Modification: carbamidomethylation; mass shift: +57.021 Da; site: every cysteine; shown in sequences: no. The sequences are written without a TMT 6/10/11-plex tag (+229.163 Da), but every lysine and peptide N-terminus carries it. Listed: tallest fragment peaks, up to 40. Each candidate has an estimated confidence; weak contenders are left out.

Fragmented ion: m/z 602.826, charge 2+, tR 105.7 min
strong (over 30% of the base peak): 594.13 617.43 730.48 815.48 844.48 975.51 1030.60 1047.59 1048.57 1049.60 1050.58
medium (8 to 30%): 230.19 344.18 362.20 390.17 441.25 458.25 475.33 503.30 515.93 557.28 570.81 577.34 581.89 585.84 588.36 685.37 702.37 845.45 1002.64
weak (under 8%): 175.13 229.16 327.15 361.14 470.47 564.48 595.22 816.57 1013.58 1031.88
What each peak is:
175.13	y1
344.18	y2-NH3
361.14	y2
362.20	a1
390.17	b1
458.25	y3-NH3
475.33	a2 or y3
503.30	b2
588.36	y4
594.13	parent-H2O++
617.43	b3
685.37	y5-NH3
702.37	y5
730.48	b4
815.48	y6
844.48	b5
845.45	b5 isotope
1013.58	b6-NH3
1030.60	b6
Peptide: CININWR (0.99)
Modifications: only the fixed ones
Formula: C50[13C]4H86N15[15N]O13S
Calculated monoisotopic mass: 1203.6386 Da
Explained intensity: 57%
Bond coverage: 6 of 6
Taxon: Mus musculus
Measured neutral mass: 1203.637 Da
Order not fixed by the main ion series: none

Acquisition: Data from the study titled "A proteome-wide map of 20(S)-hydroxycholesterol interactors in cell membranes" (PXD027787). The sample was prepared from Mus musculus. Sample conditions: strain: NIH3T3; material: cell lysate; extract: biotinylated 20(S)-hydroxycholesterol probe pulldown; method: TMT6plex labelling, real-time search. The digesting enzyme was trypsin. Fragmentation was done with CID. Fragment masses are of low resolution, good to about 0.5 m/z.